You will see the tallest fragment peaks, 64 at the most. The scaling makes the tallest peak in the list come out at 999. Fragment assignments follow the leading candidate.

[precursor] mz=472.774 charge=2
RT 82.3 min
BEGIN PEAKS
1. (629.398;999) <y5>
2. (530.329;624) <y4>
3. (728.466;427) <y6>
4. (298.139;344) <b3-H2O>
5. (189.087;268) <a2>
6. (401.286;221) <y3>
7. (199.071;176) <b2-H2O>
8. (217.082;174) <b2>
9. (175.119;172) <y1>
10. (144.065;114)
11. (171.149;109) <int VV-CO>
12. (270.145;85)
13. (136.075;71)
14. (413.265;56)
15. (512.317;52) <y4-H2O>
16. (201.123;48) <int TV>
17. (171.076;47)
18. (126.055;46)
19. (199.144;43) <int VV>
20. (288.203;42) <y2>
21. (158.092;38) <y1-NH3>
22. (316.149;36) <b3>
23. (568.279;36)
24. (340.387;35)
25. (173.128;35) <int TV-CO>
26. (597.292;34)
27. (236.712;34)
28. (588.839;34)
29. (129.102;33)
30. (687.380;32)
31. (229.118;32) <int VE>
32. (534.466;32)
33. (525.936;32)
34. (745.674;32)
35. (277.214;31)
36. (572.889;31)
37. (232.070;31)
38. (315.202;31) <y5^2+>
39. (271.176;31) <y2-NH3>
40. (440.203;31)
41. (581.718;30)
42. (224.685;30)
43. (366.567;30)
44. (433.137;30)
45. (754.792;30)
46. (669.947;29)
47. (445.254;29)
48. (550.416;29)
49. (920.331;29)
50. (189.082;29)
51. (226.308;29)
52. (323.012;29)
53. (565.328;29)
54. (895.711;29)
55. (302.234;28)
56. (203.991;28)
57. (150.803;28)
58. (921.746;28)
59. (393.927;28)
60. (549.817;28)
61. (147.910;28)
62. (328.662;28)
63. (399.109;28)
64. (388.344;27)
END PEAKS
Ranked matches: {"DTVVELLR": 0.99}
PTMs: none; Monoisotopic mass: 943.5338 Da; Bond coverage: 6 of 7; Species: Chlamydomonas reinhardtii; Precursor neutral mass: 943.533 Da; Order not shown by the fragments: D1-T2

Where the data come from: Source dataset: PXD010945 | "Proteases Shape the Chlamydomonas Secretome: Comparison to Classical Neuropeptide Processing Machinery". Species: Chlamydomonas reinhardtii. The peptides result from digestion with trypsin. Which instrument? Orbitrap Fusion.